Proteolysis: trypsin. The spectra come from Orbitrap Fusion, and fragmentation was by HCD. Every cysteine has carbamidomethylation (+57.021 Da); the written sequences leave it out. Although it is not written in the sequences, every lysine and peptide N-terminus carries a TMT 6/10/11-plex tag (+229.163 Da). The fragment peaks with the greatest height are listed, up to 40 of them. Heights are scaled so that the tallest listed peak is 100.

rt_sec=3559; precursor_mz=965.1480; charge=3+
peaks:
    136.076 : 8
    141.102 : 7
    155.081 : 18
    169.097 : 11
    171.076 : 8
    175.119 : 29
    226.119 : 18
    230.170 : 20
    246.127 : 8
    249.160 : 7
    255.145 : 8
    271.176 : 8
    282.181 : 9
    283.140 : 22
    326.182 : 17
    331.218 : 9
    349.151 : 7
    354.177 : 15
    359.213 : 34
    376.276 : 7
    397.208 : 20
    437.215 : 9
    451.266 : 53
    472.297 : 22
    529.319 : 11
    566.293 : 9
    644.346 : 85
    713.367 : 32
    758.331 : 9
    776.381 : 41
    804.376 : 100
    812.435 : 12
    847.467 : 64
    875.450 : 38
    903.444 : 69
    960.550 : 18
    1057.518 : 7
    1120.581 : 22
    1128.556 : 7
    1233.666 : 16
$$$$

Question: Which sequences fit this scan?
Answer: EIGDCVPGAGATSTDLCLPALDYLR [0.99]

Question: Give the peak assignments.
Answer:
136.076: imm(Y)
141.102: int. PA-CO
155.081: int. PG
169.097: int. PA
175.119: y1
226.119: int. PGA
230.170: whole tag
271.176: y2-NH3
282.181: int. LPA
283.140: int. PGAG
331.218: a1
354.177: int. PGAGA
359.213: b1
397.208: int. PALD
451.266: y3
472.297: b2
529.319: b3
566.293: y4
644.346: b4
776.381: a5
804.376: b5
847.467: y7
875.450: a6
903.444: b6
960.550: y8
1057.518: b8
1120.581: y9
1128.556: b9
1233.666: y10